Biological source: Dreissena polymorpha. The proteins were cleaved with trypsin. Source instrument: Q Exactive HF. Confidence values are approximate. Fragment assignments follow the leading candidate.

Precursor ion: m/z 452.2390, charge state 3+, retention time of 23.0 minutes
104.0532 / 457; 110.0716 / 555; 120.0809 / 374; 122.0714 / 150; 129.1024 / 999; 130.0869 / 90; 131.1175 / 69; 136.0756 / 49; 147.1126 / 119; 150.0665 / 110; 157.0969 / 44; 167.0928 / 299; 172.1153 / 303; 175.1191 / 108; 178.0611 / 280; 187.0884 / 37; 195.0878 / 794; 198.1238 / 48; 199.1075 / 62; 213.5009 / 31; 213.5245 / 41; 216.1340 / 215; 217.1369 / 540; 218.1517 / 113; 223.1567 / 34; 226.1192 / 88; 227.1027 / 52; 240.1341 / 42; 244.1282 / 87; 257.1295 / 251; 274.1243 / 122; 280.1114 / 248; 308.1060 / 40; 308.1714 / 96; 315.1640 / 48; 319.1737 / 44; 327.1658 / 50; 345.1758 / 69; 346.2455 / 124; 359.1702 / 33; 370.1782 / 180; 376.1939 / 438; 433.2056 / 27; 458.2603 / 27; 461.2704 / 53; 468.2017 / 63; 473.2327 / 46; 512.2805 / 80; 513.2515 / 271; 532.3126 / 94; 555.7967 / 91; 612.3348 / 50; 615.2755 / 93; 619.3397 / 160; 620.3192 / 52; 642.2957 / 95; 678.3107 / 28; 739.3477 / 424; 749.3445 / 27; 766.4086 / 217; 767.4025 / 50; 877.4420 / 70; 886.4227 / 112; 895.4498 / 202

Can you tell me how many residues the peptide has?
12 amino acid residues.

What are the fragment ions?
[(147.1126, "y1"), (218.1517, "y2"), (346.2455, "y3"), (461.2704, "y4"), (532.3126, "y5"), (619.3397, "y6"), (766.4086, "y7"), (895.4498, "y8"), (512.2805, "y9^2"), (555.7967, "y10^2"), (612.3348, "y11^2"), (129.1024, "y1-H2O"), (130.0869, "y1-NH3"), (877.4420, "y8-H2O"), (217.1369, "a2"), (315.1640, "internal ADK"), (327.1658, "internal SKE-H2O"), (345.1758, "internal SKE"), (458.2603, "internal LSKE"), (104.0532, "Imm-M"), (120.0809, "Imm-F")]

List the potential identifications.
MLSKEFSADKAK [99%]

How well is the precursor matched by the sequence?
Using the theoretical m/z of 452.2394, one obtains an error of -0.8 ppm.

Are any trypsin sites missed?
Missed sites: 2, after K4 and K10.